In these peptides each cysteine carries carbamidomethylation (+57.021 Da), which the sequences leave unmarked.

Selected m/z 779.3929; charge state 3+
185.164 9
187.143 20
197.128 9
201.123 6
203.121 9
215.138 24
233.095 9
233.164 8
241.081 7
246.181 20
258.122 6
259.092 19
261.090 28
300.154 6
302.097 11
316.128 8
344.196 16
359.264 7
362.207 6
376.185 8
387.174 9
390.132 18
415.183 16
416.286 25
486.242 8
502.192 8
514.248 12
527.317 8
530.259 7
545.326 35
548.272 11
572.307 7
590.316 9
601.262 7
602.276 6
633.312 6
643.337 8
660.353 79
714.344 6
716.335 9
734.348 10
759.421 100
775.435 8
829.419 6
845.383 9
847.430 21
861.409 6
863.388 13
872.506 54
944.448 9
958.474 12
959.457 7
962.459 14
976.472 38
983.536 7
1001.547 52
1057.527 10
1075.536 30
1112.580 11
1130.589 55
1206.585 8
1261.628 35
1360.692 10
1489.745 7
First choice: ITFLDAWEVMEELVDEGLVK
Confidence in the match: 99%
Molecular formula: C107H166N22O34S
Error: -3.8 ppm
Intensity explained: 81%
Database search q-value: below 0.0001
Stretches of unproven order: I1-T2, L4-D5, A6-W7, V19-K20
Marked peaks: 187.143 [a2+], 197.128 [b2-H2O+], 215.138 [b2+], 233.095 [int. ME-CO], 241.081 [int. EE-H2O], 246.181 [y2+], 258.122 [int. AW], 259.092 [int. EE], 261.090 [int. ME], 300.154 [int. LDA], 302.097 [int. DEG], 316.128 [int. WE], 344.196 [b3-H2O+], 359.264 [y3+], 362.207 [b3+], 376.185 [int. FLD], 390.132 [int. MEE], 415.183 [int. DEGL], 416.286 [y4+], 502.192 [int. DAWE], 527.317 [y5-H2O+], 545.326 [y5+], 572.307 [b5-H2O+], 590.316 [b5+], 643.337 [b6-H2O+], 660.353 [y6+], 759.421 [y7+], 829.419 [b7-H2O+], 847.430 [b7+], 872.506 [y8+], 976.472 [b8+], 983.536 [y9-H2O+], 1001.547 [y9+], 1057.527 [b9-H2O+], 1075.536 [b9+], 1112.580 [y10-H2O+], 1130.589 [y10+], 1206.585 [b10+], 1261.628 [y11+], 1360.692 [y12+], 1489.745 [y13+]

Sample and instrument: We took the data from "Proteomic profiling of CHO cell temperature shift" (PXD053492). The sample comes from Cricetulus griseus. Digest: trypsin. Spectra from Orbitrap Eclipse, fragmentation method HCD.